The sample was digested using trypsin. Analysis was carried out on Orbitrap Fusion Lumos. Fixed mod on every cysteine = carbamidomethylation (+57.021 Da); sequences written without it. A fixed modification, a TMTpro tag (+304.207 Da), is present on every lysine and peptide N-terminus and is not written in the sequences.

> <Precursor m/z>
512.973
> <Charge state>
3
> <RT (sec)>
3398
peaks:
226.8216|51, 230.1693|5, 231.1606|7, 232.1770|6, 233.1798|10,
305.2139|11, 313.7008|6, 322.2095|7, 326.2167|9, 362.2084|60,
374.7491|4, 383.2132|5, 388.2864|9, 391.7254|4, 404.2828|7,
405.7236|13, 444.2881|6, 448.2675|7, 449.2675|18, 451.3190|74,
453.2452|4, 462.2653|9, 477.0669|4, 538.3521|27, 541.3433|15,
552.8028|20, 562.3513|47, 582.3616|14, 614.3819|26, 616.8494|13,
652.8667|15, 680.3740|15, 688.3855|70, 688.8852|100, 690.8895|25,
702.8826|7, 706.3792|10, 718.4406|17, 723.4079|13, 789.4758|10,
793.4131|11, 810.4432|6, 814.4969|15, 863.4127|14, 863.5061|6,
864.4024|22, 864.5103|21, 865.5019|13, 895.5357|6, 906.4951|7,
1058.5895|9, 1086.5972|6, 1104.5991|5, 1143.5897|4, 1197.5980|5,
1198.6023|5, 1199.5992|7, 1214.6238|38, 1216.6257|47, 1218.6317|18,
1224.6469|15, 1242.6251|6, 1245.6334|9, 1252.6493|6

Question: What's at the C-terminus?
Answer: Lysine (K)

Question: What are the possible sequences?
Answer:
1. RFDSLYK [confident, 98%]

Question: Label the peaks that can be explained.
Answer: 231.1606 -> b1 2+, 305.2139 -> cleaved tag, 362.2084 -> b3 2+, 405.7236 -> b4 2+, 451.3190 -> y1, 462.2653 -> b5 2+, 614.3819 -> y2, 706.3792 -> b3-NH3, 723.4079 -> b3, 793.4131 -> b4-NH3, 810.4432 -> b4, 814.4969 -> y4, 906.4951 -> b5-NH3, 1058.5895 -> y6-H2O, 1086.5972 -> b6

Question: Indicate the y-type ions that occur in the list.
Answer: y1, y2 and y4.